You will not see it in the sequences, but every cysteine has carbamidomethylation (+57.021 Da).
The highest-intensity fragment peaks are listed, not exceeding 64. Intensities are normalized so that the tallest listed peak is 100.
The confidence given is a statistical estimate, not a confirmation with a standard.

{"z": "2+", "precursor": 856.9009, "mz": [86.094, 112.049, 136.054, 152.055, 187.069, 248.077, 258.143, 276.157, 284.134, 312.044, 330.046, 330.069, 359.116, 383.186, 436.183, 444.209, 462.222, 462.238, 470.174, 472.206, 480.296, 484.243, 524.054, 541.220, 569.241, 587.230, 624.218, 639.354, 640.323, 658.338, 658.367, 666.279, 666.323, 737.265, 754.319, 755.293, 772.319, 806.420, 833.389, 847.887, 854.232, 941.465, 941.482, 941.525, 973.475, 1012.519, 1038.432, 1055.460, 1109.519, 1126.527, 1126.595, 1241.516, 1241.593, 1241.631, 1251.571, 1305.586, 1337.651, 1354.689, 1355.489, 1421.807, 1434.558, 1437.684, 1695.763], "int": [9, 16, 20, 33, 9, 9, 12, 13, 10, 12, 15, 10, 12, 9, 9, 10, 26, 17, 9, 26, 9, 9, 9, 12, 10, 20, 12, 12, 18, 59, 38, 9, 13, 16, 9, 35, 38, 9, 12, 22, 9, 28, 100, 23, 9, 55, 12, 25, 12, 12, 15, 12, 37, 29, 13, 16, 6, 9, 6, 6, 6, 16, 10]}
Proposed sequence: GEGDIDNAPWPVADEK - 0.99
Mods: none; Precursor mass error: +10.7 ppm; Backbone bonds with an ion: 9 of 15; Species: Escherichia coli; Neutral mass: 1711.787 Da; Order not shown by the fragments: G1-E2, G3-D4, P9-W10, P11-V12, A13-D14, E15-K16
Fragment annotation: L/I immonium = 86.094; b2 = 187.069; y2-H2O = 258.143; y2 = 276.157; b4 = 359.116; y4-H2O = 444.209; y4 = 462.222; y8-H2O^2 = 462.238; b5 = 472.206; b6 = 587.230; y6-H2O = 640.323; y6 = 658.338; PWPVAD internal = 666.323; b8-H2O = 754.319; b8-NH3 = 755.293; b8 = 772.319; p-H2O^2 = 847.887; y8 = 941.465; y9 = 1012.519; b10-NH3 = 1038.432; b10 = 1055.460; y10-NH3 = 1109.519; y11 = 1241.593; b12 = 1251.571; b13-NH3 = 1305.586; y12-NH3 = 1337.651; y12 = 1354.689

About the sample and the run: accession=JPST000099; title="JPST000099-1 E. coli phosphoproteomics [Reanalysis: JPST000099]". Organism of origin: Escherichia coli. Sample details: extract: phosphopeptide enrichment. Digestion protease: trypsin. For these measurements the instrument was TripleTOF 5600.